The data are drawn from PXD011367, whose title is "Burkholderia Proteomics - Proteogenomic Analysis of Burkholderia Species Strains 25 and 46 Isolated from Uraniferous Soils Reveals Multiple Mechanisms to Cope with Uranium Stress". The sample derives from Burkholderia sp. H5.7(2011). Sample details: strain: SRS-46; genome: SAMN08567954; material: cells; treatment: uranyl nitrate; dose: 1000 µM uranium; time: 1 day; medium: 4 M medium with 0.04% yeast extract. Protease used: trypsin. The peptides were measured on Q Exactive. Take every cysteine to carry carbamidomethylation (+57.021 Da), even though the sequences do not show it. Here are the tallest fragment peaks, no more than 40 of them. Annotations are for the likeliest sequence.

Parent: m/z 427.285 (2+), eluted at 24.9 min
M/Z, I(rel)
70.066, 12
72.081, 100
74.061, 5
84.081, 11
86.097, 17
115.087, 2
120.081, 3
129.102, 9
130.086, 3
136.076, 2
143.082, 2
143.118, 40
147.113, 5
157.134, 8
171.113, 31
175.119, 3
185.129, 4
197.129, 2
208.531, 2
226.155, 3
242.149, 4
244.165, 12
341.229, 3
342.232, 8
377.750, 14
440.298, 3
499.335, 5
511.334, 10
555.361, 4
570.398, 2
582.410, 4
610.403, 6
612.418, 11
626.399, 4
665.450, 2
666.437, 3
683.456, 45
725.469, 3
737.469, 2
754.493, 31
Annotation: 147.11: y1, 244.17: y2, 499.34: y4, 612.42: y5, 683.46: y6, 342.23: y6²⁺, 754.49: y7, 377.75: y7²⁺, 171.11: b2, 242.15: b3, 511.33: b5, 610.40: b6, 129.10: y1-H2O, 130.09: y1-NH3, 226.16: y2-H2O, 737.47: y7-NH3, 143.12: a2, 582.41: a6, 115.09: internal AA-CO, 143.08: internal AA, 157.13: internal AL-CO, 185.13: internal AL, 197.13: internal VP, 341.23: internal ALR, 440.30: internal ALRV, 70.07: imm. P, 72.08: imm. V, 84.08: imm. K-NH3, 86.10: imm. L/I
Suggested sequence: VAALRVPK (0.99)
PTMs: none
Intensity explained: 93%
Bonds covered: 7 of 7
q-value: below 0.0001